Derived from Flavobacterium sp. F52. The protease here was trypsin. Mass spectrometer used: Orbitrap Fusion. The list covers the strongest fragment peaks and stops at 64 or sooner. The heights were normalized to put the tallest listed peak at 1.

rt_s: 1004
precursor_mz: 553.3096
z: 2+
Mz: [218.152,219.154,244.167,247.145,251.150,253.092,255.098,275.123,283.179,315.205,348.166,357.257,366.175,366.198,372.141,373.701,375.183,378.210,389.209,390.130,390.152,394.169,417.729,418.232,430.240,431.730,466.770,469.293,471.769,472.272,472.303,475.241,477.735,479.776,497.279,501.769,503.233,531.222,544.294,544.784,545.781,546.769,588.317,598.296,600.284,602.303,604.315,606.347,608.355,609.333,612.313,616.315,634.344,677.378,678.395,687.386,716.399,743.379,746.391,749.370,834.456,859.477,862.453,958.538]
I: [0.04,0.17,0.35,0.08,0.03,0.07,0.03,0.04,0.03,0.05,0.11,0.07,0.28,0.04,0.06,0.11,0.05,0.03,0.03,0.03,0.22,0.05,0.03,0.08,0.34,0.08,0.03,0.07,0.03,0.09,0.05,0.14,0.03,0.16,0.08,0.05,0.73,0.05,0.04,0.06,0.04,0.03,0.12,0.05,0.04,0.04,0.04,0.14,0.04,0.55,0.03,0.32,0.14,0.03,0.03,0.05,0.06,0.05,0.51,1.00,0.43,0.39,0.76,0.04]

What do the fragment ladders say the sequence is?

With a charge of 2+, the precursor at m/z 553.3096 amounts to 1104.605 Da as a neutral molecule.

For the y series, read from the C-terminus and start from water plus a proton (19.018):
y2 244.167: +225.149 = tentatively K + P, order unknown
y4 472.272: +228.105 = tentatively D + L/I, or E + V, or M + P, or N + N, order unknown
y5 609.333: +137.061 = H
y6 746.391: +137.058 = H
y7 859.477: +113.086 = L/I
y8 958.538: +99.061 = V
Spacing between the final y ion and MH+: 147.07 = F

Beginning at a proton (1.007), read the b ions from the N-terminus:
b2 247.145: +246.138 = tentatively F + V, order unknown
b4 497.279: +250.134 = tentatively H + L/I, order unknown
b5 634.344: +137.065 = H
b6 749.370: +115.026 = D
b7 862.453: +113.083 = L/I
From the end of the b ladder to the whole peptide (MH+, less water): 225.15 = tentatively K + P, order unknown

Result: FVLHHDL[225.149 Da], incomplete where a mass is shown. Any L could be I.

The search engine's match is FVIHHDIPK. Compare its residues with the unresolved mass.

225.149 = PK (calculated 225.148)
Its calculated mass is 1104.608 Da, and the precursor gives 1104.605.

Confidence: firm, 99%
Peak annotations: b6 = 749.37, b7 = 862.45, internal IHHD = 503.23, y5 = 609.33, y6 = 746.39, a7 = 834.46, y7 = 859.48, y2 = 244.17, y7++ = 430.24, internal HDI = 366.18, internal HHD = 390.15, y8++ = 479.78, a5 = 606.35, b5 = 634.34, y6++ = 373.70, y4 = 472.27, b4 = 497.28, b7++ = 431.73, b2 = 247.15, internal HD = 253.09, a4 = 469.29, b6++ = 375.18, y8 = 958.54, internal HH = 275.12, internal IH = 251.15